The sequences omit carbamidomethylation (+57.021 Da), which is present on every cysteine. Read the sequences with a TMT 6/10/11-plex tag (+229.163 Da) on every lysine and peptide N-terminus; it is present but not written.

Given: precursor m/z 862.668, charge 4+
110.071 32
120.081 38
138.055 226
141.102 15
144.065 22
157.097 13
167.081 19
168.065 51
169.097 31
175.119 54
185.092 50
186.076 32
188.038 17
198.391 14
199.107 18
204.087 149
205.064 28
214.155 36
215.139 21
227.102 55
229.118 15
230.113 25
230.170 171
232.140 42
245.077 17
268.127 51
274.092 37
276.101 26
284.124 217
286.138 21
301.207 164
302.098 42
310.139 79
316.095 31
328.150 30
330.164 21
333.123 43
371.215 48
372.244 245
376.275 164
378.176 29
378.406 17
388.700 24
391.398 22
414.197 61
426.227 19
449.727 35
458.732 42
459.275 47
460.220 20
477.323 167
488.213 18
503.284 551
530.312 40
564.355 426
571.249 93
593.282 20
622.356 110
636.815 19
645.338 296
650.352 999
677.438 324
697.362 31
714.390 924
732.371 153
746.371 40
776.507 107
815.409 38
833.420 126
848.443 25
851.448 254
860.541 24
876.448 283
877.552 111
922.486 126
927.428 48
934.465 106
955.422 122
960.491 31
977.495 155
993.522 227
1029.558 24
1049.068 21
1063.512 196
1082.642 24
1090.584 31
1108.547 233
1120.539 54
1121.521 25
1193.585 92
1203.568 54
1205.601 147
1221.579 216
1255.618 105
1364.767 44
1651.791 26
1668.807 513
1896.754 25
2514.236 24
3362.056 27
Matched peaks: 175.119 (y1 +R) | 714.390 (y6) | 851.448 (y7 +H) | 426.227 (y7++) | 922.486 (y8 +A) | 993.522 (y9 +A) | 1108.547 (y10 +D) | 1255.618 (y11 +F) | 1668.807 (y15) | 301.207 (b1 +A) | 372.244 (b2 +A) | 503.284 (b3 +M) | 650.352 (b4 +F) | 876.448 (b6 +PE) | 977.495 (b7 +T) | 1090.584 (b8 +L) | 1205.601 (b9 +D) | 697.362 (y6-NH3) | 1651.791 (y15-NH3) | 622.356 (a4) | 157.097 (PS-CO internal) | 167.081 (PS-H2O internal) | 185.092 (PS internal) | 199.107 (PT internal) | 205.064 (GM(+15.99) internal) | 215.139 (TL internal) | 227.102 (PE internal) | 229.118 (LD internal) | 230.113 (TQ internal) | 245.077 (DE internal) | 268.127 (PST-H2O internal) | 276.101 (M(+15.99)Q internal) | 286.138 (PST internal) | 302.098 (DEG internal) | 310.139 (PET-H2O internal) | 328.150 (PET internal) | 330.164 (TLD internal) | 333.123 (GM(+15.99)Q internal) | 414.197 (PSTQ internal) | 110.071 (Imm-H) | 120.081 (Imm-F) | 230.170 (cleaved tag)
Ranked matches: {"AAMFPETLDEGM(+15.99)QIPSTQFDAAHPTNVQR": "99%"}
Modifications: oxidation on M12
Molecular formula: C146[13C]4H232N39[15N]O49S2
Intensity explained: 57%
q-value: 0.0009
From protein: Catenin beta-1 (CTNNB1, P35222)
Residues: 96-124
Protein's organism: Homo sapiens
Observed mass: 3446.643 Da
Order taken from the database: P5-E6, E10-I14, P15-Q18, P24-Q28

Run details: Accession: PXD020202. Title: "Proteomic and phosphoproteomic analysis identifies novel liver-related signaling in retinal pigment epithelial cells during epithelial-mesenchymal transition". The sample comes from Homo sapiens. The sample: strain: hiPSC-derived retinal pigment epithelium (from IMR-90 fibroblast iPSCs); material: cells. Proteolysis: trypsin. Acquisition instrument: Q Exactive. Fragment m/z values are singly charged equivalents where a charge could be assigned, and as recorded otherwise.